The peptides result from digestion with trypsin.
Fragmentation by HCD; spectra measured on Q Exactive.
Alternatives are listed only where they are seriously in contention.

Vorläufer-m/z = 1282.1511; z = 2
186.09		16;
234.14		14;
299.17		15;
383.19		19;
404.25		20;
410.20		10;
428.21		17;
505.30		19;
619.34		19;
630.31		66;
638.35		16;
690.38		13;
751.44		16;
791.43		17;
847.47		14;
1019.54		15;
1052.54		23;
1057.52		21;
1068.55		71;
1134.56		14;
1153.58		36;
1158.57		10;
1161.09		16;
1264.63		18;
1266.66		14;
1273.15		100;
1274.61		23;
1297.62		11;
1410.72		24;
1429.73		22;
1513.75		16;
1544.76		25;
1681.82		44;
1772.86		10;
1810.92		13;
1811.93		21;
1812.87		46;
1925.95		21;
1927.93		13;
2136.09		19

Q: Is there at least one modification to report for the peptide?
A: No, none to report.

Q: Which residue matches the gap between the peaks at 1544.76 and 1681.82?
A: For a gap of 137.06, the match is histidine (H), with residue mass 137.06.

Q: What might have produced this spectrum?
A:
1) ELGQPIIMHDYITGGFTANTGLSK 99%

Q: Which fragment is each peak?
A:
GQ internal: 186.09
y2: 234.14
LGQ internal: 299.17
y4: 404.25
b4-H2O: 410.20
b4: 428.21
y5: 505.30
y6: 619.34
b6: 638.35
y7: 690.38
b7: 751.44
y8: 791.43
b9: 1019.54
y11: 1052.54
y20++: 1068.55
b10: 1134.56
y12: 1153.58
y22++: 1161.09
y13: 1266.66
p-H2O++: 1273.15
b11: 1297.62
b12: 1410.72
y14: 1429.73
y15: 1544.76
y16: 1681.82
b16: 1772.86
y17: 1812.87
y18: 1925.95
b18-NH3: 1927.93
y20: 2136.09

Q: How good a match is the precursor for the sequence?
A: Expected m/z 1282.1467; deviation +3.4 ppm.